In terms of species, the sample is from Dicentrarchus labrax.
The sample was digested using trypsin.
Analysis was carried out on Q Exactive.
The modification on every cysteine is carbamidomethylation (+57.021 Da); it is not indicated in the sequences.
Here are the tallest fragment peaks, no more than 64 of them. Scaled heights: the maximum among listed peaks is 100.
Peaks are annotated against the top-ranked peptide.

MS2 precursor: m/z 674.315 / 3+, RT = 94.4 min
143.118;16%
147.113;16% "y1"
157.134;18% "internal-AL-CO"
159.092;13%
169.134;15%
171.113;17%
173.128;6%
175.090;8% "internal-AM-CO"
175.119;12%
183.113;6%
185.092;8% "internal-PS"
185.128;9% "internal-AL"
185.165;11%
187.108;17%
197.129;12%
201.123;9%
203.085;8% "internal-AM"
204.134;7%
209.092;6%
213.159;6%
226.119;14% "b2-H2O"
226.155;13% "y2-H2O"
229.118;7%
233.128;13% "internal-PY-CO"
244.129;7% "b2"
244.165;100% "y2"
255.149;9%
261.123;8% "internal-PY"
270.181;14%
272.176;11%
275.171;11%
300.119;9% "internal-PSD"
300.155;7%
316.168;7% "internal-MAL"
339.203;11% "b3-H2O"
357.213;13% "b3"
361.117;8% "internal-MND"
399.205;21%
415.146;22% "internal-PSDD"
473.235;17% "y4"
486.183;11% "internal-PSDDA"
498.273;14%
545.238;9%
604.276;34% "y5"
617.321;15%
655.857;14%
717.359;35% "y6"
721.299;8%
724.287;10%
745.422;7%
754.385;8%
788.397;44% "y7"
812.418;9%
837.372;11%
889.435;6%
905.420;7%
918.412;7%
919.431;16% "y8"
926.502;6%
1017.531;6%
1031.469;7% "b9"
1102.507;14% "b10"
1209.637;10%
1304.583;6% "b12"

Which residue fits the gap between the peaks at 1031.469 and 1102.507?
A difference of 71.038 is observed; it matches alanine (A), residue mass 71.037.

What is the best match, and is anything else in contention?
DKLPYPSDDAMALMNDPK
Chance of being right: 0.99
Other contenders: none found

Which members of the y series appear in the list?
y1, y2, y4, y5, y6, y7 and y8.